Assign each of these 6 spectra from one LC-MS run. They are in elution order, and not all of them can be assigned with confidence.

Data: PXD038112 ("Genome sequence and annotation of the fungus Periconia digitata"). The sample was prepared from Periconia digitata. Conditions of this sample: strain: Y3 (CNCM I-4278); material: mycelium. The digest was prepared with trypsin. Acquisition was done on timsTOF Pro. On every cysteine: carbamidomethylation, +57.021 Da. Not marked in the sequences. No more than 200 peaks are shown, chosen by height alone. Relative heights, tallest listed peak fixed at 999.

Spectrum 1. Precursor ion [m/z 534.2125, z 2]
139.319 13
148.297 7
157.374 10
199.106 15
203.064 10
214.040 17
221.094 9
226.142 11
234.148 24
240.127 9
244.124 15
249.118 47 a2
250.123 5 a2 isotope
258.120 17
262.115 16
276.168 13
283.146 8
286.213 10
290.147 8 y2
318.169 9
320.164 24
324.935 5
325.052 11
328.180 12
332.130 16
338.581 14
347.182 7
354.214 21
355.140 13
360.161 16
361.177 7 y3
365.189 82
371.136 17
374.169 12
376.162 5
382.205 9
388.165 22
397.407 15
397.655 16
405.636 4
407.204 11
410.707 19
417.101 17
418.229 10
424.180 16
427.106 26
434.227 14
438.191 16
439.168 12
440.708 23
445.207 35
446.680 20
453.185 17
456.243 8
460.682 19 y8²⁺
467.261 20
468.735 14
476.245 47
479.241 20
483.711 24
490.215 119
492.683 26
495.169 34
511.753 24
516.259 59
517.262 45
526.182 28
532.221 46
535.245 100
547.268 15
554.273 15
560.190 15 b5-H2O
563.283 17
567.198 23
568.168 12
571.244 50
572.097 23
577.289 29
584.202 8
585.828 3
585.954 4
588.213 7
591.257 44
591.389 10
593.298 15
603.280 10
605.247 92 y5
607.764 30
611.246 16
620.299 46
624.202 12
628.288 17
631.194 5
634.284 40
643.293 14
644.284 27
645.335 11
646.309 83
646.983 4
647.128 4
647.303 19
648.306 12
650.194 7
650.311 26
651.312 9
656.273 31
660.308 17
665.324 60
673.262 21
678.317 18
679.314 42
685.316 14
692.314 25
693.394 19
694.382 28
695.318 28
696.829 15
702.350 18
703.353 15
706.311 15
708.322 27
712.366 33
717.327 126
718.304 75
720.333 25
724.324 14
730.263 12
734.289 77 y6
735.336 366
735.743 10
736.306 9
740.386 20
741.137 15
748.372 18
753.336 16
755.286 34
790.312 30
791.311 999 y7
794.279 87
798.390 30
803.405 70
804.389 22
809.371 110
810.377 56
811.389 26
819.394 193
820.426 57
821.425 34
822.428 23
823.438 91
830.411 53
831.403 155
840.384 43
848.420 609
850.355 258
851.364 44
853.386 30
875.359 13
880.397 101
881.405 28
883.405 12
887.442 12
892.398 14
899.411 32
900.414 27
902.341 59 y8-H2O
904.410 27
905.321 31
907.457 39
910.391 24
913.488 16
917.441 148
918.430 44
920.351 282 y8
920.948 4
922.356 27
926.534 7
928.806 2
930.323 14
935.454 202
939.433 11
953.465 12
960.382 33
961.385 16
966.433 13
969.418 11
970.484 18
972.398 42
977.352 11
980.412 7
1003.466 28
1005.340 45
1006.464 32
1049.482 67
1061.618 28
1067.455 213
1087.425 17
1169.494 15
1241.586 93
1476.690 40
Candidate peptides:
* FEGEDEADR - 70%
Measured neutral mass: 1066.410 Da

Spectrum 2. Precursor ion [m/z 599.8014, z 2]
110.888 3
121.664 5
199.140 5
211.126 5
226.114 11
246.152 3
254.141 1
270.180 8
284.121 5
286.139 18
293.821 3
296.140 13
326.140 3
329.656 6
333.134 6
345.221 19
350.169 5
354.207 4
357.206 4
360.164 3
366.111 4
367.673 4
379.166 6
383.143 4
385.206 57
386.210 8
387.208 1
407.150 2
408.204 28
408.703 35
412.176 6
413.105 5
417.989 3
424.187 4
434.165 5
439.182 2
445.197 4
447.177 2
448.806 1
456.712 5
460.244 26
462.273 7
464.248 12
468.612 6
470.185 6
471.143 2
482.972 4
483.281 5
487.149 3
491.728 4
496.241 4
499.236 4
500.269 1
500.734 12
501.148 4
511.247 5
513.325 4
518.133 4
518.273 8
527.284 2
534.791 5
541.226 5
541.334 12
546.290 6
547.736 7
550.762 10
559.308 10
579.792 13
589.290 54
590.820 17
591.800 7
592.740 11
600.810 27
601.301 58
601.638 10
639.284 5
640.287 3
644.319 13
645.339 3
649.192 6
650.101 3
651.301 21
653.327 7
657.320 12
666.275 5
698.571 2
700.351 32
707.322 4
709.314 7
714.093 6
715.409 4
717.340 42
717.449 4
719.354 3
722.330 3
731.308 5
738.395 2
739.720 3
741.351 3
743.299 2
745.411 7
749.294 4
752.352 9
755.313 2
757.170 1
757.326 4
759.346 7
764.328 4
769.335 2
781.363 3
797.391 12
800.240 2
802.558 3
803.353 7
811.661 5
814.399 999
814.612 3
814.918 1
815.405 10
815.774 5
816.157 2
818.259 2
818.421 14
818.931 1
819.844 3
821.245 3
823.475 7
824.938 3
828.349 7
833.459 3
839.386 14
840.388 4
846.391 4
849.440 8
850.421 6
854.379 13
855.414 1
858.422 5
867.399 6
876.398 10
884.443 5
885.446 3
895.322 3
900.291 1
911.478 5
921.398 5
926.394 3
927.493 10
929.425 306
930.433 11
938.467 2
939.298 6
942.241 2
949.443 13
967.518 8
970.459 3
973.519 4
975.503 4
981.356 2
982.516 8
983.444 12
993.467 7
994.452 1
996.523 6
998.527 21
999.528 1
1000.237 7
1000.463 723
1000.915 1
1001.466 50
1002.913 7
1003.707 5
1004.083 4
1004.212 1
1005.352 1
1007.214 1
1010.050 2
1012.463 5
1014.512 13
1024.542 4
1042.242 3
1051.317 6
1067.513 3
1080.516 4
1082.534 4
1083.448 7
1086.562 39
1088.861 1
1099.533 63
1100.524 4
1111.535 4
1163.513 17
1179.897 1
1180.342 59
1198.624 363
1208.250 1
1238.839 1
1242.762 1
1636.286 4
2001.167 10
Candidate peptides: unassigned
Measured neutral mass: 1197.588 Da

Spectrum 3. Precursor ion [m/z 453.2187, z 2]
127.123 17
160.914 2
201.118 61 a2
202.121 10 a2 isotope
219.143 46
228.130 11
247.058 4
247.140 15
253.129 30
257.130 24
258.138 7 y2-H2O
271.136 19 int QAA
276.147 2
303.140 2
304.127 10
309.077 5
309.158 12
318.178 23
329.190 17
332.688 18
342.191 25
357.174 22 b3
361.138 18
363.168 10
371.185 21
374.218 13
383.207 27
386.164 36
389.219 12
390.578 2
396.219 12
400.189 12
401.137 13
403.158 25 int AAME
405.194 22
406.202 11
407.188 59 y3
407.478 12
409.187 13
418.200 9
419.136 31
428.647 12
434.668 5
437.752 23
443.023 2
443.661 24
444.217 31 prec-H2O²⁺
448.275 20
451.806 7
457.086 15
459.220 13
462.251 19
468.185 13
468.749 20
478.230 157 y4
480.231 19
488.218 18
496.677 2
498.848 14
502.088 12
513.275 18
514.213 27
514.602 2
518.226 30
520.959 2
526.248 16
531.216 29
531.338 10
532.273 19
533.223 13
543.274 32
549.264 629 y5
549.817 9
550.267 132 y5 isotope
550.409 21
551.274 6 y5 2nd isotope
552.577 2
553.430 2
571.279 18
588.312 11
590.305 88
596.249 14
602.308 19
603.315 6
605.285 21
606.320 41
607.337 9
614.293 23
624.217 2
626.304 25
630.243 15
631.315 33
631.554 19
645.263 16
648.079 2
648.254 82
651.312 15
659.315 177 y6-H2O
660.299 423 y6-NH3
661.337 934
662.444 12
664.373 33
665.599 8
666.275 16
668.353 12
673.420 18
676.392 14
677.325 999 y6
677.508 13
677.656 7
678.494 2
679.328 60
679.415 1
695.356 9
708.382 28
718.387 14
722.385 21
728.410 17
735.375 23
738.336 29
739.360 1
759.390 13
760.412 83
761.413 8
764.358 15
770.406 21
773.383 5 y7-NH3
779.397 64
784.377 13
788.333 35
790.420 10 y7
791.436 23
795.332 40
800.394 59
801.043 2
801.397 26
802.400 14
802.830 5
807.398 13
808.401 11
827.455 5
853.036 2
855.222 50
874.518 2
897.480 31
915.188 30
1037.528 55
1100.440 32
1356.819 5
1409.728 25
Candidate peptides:
* DLQAAMEK - 65%
Measured neutral mass: 904.423 Da

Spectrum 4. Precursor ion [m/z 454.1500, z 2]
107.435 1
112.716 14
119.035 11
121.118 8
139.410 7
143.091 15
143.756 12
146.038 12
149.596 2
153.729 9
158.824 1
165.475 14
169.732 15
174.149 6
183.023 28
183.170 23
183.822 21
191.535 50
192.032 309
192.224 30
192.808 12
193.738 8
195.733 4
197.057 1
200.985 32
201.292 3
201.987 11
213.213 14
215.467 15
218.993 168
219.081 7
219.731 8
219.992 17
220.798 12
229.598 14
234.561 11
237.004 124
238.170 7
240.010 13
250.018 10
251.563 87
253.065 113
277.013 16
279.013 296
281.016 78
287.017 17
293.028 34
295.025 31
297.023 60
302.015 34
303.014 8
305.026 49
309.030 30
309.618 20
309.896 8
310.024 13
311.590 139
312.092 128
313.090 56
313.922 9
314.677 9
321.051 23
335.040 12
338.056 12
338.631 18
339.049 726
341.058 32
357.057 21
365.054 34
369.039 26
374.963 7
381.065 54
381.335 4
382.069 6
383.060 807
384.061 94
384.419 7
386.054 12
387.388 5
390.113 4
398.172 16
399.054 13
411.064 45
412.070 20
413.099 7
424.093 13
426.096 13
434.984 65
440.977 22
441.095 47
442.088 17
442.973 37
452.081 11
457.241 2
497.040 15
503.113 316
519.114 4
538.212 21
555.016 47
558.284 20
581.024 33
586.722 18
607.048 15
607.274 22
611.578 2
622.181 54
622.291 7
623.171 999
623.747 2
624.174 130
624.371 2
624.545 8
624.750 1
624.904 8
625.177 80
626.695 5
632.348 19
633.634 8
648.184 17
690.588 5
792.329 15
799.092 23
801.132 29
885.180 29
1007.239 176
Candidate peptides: unidentified
Measured neutral mass: 906.285 Da

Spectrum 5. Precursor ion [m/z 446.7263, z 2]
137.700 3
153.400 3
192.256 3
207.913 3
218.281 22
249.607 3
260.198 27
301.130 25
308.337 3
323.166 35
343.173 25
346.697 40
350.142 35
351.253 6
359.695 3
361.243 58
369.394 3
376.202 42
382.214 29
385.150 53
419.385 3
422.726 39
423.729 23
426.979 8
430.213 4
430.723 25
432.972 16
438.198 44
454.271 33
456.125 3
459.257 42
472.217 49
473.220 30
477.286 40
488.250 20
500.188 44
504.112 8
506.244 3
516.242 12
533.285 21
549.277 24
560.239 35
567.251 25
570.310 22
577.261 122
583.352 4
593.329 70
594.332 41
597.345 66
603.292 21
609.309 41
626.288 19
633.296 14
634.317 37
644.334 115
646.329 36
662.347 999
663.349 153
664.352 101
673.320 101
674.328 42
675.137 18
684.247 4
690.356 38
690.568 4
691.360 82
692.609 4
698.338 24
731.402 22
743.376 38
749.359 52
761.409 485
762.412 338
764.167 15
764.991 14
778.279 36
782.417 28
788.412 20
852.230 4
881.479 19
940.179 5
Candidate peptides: unknown
Measured neutral mass: 891.438 Da

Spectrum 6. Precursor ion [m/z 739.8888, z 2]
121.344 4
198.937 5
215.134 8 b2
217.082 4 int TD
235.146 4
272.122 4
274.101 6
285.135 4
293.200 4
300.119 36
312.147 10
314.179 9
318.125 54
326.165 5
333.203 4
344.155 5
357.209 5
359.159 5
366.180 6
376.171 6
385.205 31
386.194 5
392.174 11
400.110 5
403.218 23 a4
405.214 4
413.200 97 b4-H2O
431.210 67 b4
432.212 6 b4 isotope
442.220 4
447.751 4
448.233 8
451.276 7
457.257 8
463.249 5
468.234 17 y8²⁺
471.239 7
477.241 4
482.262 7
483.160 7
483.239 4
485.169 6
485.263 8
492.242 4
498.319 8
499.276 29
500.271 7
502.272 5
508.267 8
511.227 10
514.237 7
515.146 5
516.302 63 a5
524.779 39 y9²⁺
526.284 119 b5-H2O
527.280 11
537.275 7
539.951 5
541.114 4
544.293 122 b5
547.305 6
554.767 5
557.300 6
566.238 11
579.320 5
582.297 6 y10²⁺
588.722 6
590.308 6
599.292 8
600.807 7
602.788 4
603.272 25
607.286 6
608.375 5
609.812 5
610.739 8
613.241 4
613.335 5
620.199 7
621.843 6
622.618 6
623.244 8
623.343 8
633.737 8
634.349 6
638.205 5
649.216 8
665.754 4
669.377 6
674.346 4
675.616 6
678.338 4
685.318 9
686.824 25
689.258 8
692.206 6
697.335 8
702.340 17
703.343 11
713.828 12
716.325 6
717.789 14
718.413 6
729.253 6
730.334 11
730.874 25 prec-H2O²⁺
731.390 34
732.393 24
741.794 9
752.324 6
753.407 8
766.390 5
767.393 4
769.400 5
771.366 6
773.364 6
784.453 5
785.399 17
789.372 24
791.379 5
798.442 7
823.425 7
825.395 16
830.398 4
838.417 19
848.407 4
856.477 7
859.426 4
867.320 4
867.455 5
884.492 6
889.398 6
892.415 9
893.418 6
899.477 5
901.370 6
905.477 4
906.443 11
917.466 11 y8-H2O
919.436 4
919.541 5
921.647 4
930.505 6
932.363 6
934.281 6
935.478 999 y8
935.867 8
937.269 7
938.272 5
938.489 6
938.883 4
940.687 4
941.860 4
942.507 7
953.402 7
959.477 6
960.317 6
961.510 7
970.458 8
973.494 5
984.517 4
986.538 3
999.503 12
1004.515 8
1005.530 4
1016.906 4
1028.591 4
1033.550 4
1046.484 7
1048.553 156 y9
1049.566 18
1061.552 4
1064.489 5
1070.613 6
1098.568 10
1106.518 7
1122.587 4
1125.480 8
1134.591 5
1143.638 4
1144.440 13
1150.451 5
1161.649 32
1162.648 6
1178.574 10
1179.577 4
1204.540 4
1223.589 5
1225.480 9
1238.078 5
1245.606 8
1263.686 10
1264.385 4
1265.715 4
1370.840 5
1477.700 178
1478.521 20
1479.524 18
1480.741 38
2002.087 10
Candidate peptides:
* TITDLVTEQYAPK - 45%
Measured neutral mass: 1477.763 Da